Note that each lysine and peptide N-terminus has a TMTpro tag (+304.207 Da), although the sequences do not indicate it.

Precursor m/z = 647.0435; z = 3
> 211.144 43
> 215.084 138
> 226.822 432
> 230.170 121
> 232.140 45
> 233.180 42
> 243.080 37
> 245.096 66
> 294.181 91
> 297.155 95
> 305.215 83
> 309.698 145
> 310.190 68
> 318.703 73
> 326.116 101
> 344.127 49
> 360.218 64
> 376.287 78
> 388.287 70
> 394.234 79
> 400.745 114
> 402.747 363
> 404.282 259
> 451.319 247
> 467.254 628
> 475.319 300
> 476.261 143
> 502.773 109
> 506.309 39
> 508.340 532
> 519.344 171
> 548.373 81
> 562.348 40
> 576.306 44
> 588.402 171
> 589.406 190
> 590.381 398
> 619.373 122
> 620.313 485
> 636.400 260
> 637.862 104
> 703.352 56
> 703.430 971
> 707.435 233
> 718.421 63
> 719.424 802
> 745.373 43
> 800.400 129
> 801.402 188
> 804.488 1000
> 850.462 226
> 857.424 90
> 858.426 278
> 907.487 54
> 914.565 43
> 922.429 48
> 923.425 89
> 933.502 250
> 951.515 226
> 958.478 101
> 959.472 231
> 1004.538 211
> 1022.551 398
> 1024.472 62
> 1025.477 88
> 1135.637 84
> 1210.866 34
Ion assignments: 451.319 (y1); 508.340 (y2); 636.400 (y3); 318.703 (y3 2+); 707.435 (y4); 804.488 (y5); 402.747 (y5 2+); 519.344 (b2); 590.381 (b3); 719.424 (b4); 850.462 (b5); 951.515 (b6); 1022.551 (b7); 1135.637 (b8); 619.373 (y3-NH3); 310.190 (y3-NH3 2+); 394.234 (y5-NH3 2+); 933.502 (b6-H2O); 1004.538 (b7-H2O); 211.144 (IP internal); 297.155 (PAQ internal); 305.215 (cleaved tag)
Interpretation: TLAEMTAIPAQGK (99%)
Mods: only the fixed ones
Formula: C73[13C]14H149N17[15N]4O25S
Monoisotopic mass: 1938.1105 Da
Mass error: -1.0 ppm
Intensity explained: 47%
Bond coverage: 11 of 12
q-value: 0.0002
Source protein: Uncharacterized protein (Bd3241, Q6MIC3)

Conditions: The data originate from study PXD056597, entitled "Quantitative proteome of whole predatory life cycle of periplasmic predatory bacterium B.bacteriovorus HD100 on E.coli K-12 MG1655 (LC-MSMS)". Material from Bdellovibrio bacteriovorus HD100 was analysed. Sample conditions: strain: HD100 and K-12 MG1655; material: cell pellet; genotype: wild type; medium: Ca/HEPES buffer. Proteolysis was carried out with trypsin. Note that the instrument was Orbitrap Fusion Lumos.